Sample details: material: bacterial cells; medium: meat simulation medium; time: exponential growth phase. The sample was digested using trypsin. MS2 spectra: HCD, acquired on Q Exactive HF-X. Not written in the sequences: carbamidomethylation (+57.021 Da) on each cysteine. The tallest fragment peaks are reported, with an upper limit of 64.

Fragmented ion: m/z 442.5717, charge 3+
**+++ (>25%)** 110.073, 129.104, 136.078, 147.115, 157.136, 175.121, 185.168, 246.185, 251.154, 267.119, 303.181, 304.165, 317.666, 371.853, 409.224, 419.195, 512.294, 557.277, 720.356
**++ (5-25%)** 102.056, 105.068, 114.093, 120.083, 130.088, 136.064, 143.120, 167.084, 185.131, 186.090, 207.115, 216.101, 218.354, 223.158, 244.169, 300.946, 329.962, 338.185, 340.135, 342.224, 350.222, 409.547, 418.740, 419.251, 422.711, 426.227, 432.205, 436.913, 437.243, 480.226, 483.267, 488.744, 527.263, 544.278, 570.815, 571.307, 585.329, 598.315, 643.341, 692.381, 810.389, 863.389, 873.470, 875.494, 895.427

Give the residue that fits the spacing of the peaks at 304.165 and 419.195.
Spacing 115.030 -> asparagine (N) with deamidation, residue mass 115.027.

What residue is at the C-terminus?
Arginine, R.

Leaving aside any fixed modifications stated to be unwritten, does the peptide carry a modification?
Yes. On the peptide: deamidation on N9.

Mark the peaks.
- y1, 175.121
- y2, 304.165
- y3, 419.195
- y5^2, 317.666
- y7, 863.389
- y7^2, 432.205
- y8^2, 488.744
- y9^2, 557.277
- y9^3, 371.853
- y10^3, 409.547
- b3, 350.222
- b6, 692.381
- y8-NH3^2, 480.226
- b6-NH3^2, 338.185
- a2, 185.168
- E immonium, 102.056
- H immonium, 110.073

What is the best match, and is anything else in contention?
1) VLHINDSKN[+0.9840]ER (prob. 0.99)